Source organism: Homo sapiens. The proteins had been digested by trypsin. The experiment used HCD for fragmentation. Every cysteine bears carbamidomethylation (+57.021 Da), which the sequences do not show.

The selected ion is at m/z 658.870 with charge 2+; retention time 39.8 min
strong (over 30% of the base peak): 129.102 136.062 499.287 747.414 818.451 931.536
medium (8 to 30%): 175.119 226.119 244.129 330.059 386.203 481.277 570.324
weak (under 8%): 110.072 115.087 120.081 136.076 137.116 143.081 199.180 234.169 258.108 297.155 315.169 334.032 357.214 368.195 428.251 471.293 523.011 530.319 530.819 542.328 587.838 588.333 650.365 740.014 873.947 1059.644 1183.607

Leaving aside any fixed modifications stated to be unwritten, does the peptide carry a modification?
No modification to report.

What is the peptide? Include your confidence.
AADKLAPAQYIR
Est. probability: 0.99

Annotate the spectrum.
y6 = 747.41 | y7 = 818.45 | y8 = 931.54 | b5 = 499.29 | DK internal = 244.13 | b6 = 570.32 | b5-H2O = 481.28 | b4 = 386.20 | y1 = 175.12 | y9(2+) iso1 = 530.82 | ADKL internal = 428.25 | b3 = 258.11 | b2 = 143.08 | a5 = 471.29 | y9(2+) = 530.32 | b4-H2O = 368.20 | PAQ internal = 297.16 | y5 = 650.37 | a2 = 115.09 | a6 = 542.33 | y10(2+) = 587.84 | imm Y = 136.08 | DKL internal = 357.21

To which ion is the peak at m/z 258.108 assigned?
mz=258.108; ion=b3; description=the first 3 residues (AAD), charge 1+

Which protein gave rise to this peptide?
SNW domain-containing protein 1 (SNW1, Q13573), residues 167 to 178.

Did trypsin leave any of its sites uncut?
The chain stayed uncut after K4, which makes 1.

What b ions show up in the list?
b2, b3, b4, b5 and b6.